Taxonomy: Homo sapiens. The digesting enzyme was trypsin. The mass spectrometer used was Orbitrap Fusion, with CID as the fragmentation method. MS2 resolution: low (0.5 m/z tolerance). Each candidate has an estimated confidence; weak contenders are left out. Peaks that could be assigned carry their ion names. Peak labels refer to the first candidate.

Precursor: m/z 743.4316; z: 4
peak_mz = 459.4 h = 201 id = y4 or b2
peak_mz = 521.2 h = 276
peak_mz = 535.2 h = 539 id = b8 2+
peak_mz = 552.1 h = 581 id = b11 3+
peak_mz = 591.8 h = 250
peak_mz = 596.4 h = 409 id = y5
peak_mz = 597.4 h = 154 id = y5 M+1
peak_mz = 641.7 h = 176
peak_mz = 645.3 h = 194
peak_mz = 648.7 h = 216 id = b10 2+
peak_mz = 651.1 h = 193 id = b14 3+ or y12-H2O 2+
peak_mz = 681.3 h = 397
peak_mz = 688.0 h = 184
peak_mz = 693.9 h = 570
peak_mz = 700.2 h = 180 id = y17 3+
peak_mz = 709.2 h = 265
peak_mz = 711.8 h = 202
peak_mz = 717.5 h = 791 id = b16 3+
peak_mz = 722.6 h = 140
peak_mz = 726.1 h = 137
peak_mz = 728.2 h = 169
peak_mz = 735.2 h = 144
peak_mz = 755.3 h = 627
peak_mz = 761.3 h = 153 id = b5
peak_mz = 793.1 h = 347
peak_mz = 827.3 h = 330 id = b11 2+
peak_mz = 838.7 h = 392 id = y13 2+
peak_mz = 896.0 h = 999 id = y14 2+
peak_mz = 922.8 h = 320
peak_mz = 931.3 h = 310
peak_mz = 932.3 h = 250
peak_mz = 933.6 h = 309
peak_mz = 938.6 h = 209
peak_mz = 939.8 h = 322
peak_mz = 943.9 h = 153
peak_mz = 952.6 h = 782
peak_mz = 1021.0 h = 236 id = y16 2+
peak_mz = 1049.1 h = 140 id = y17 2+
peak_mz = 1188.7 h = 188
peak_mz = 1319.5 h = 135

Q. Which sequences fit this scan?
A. (+229.16)-QTTSNLGHLNK(+229.16)PSIQALIHGLNR
Reliability: near certain, 99%